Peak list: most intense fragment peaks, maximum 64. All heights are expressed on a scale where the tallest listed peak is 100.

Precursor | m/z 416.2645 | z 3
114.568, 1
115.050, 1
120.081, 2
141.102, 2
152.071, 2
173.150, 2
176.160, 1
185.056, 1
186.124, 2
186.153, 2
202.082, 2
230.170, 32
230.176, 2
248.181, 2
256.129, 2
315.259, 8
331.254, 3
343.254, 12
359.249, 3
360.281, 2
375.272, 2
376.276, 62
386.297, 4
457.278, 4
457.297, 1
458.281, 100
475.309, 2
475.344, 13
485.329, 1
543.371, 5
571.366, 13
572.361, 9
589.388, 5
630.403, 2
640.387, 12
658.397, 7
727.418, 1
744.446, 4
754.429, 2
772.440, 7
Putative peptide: [TMT6plex]-LDISNVK[TMT6plex]
Match confidence: 60%
Other possibilities: [TMT6plex]-IDISNVK[TMT6plex] (confidence 40%)
These differ only by I and L, which have the same mass.
Precursor neutral mass: 1245.772 Da
Peak identities (best match):
376.276 → y1 +K[TMT6plex]
475.344 → y2 +V
589.388 → y3 +N
343.254 → b1 +[TMT6plex]-L
458.281 → b2 +D
571.366 → b3 +I
658.397 → b4 +S
772.440 → b5 +N
359.249 → y1-NH3
572.361 → y3-NH3
640.387 → b4-H2O
754.429 → b5-H2O
315.259 → a1
543.371 → a3
630.403 → a4
744.446 → a5
202.082 → int(SN)
230.170 → tag ion

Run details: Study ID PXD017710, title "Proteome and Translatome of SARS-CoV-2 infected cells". The sample was prepared from Homo sapiens. Sample details: run type: fraction series; material: cells; fraction: 5. Proteins were proteolysed with trypsin. Peptides were fragmented with HCD and the spectra were recorded on Q Exactive HF.